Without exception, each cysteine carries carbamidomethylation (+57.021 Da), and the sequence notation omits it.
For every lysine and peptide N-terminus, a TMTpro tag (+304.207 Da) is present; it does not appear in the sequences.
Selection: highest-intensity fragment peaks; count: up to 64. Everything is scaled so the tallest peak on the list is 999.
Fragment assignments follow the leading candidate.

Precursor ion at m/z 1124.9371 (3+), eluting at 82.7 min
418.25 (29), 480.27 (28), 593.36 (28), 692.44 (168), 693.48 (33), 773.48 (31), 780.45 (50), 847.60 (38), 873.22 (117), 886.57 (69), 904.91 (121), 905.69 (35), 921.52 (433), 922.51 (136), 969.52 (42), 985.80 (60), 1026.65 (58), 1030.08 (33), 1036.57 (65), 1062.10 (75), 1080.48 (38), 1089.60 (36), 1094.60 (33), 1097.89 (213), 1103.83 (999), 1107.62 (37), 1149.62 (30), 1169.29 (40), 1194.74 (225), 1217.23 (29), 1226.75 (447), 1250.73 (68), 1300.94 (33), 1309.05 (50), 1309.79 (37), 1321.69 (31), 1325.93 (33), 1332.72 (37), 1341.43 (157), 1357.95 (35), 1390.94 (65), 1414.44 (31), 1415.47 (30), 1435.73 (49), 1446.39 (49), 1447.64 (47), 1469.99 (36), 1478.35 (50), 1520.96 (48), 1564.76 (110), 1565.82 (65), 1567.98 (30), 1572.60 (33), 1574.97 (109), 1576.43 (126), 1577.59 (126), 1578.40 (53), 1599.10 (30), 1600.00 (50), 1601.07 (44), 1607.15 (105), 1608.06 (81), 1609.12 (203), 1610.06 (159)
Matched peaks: 480.27 -> y(4); 593.36 -> y(5); 692.44 -> y(6); 921.52 -> y(9); 1036.57 -> y(10); 1149.62 -> y(11); 1250.73 -> y(12); 1321.69 -> y(13); 1435.73 -> y(14); 1564.76 -> y(15); 1194.74 -> y(19)²⁺; 1300.94 -> y(21)²⁺; 1357.95 -> y(22)²⁺; 1414.44 -> y(23)²⁺; 1478.35 -> y(24)²⁺; 418.25 -> b(1); 773.48 -> b(4); 886.57 -> b(5); 904.91 -> b(10)²⁺; 1026.65 -> b(12)²⁺; 1062.10 -> b(13)²⁺; 1169.29 -> b(15)²⁺; 1226.75 -> b(16)²⁺; 1341.43 -> b(19)²⁺; 1390.94 -> b(20)²⁺; 1520.96 -> b(22)²⁺; 1600.00 -> b(24)²⁺; 1103.83 -> b(14)-H2O²⁺; 693.48 -> y(6)+i; 922.51 -> y(9)+i; 1565.82 -> y(15)+i
Candidate: LQLNIVEM(ox)KDENATLDGGDVLFTGR (high)
Formula: C134[13C]14H244N34[15N]4O48S
Calculated mass: 3371.7892 Da
Precursor error: +0.1 ppm
Cleavages seen: 18 of 24
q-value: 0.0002
Protein match: N(G),N(G)-dimethylarginine dimethylaminohydrolase 1 (DDAH1, O94760)
Position in protein: 112-136
Stretches of unproven order: E7-D10, G17-D19, T23-G24

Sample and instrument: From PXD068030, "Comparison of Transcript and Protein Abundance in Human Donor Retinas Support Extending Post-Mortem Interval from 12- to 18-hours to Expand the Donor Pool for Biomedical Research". Organism of origin: Homo sapiens. Digest: trypsin. The instrument was Orbitrap Eclipse, and the fragmentation method was CID. Fragments were measured at unit resolution, so match them within 0.5 m/z.